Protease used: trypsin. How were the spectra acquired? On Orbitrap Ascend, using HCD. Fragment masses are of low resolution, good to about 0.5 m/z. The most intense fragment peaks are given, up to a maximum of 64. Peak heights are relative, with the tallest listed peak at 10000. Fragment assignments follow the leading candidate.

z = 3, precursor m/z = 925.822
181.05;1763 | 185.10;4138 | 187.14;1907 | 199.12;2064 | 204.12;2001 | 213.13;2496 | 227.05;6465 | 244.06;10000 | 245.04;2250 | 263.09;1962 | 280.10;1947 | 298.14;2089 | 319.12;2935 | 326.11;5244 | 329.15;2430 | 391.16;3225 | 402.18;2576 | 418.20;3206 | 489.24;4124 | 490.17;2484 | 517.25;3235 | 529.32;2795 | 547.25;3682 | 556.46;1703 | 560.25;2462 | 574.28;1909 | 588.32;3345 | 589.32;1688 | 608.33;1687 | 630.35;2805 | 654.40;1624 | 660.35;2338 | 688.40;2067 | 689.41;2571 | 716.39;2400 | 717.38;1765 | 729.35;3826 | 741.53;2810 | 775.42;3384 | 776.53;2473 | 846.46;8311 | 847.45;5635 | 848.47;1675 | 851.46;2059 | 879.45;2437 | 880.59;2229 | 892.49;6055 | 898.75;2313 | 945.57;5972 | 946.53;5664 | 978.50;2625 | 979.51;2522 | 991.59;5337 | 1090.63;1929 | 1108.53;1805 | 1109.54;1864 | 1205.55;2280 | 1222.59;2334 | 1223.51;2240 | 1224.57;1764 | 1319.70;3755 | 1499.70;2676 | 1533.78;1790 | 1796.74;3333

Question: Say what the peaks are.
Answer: {"402.18": "y3", "517.25": "y4", "630.35": "y5", "729.35": "y6", "892.49": "y7", "991.59": "y8", "1090.63": "y9", "1205.55": "y10", "1319.70": "y11", "660.35": "y11^2", "1533.78": "y13", "213.13": "b2", "741.53": "b7", "298.14": "y2-17", "185.10": "a2"}

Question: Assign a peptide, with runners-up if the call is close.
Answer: VILSTNIAETSITINDVVYVIDSC[+57.0215]K[+8.0142], probability 0.99